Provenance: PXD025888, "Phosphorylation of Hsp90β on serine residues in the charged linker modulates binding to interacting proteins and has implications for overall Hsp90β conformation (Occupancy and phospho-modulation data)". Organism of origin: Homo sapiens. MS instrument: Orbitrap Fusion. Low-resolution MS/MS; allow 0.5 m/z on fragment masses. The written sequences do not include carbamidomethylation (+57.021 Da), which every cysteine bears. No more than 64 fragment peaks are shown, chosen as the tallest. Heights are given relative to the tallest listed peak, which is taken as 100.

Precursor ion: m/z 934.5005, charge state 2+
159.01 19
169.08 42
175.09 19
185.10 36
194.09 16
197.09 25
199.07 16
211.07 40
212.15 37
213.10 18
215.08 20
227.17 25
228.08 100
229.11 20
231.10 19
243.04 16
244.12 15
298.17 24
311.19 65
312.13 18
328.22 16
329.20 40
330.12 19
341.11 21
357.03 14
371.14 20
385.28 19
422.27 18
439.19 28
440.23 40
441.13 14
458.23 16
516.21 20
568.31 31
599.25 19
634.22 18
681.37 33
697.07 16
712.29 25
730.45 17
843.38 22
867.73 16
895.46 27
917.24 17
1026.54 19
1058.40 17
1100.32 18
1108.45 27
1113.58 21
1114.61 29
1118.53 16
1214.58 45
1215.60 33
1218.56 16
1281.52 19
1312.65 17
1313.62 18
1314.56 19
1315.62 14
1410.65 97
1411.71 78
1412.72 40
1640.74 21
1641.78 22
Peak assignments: 212.15 (y(2)) | 311.19 (y(3)) | 439.19 (y(4)) | 568.31 (y(5)) | 681.37 (y(6)) | 895.46 (y(8)) | 1026.54 (y(9)) | 1113.58 (y(10)) | 1214.58 (y(11)) | 1313.62 (y(12)) | 1410.65 (y(13)) | 1640.74 (y(15)) | 228.08 (b(2)) | 329.20 (b(3)) | 458.23 (b(4)) | 194.09 (y(2)-18) | 422.27 (y(4)-17) | 211.07 (b(2)-17) | 440.23 (b(4)-18) | 1215.60 (y(11) M+1) | 1411.71 (y(13) M+1) | 1641.78 (y(15) M+1)
Possible sequences: {"VQTEPVTSMTIIEQVGK[Label:13C(6)15N(2)]": "very high, 99%"}
Modifications: a heavy SILAC label on K17; Molecular formula: C74[13C]6H138N18[15N]2O28S; Backbone bonds with an ion: 13 of 16; From protein: Zinc finger protein 131 (ZNF131, P52739); Protein positions: 461-477; Measured neutral mass: 1866.986 Da; Stretches of unproven order: V1-Q2, T10-I11, G16-K17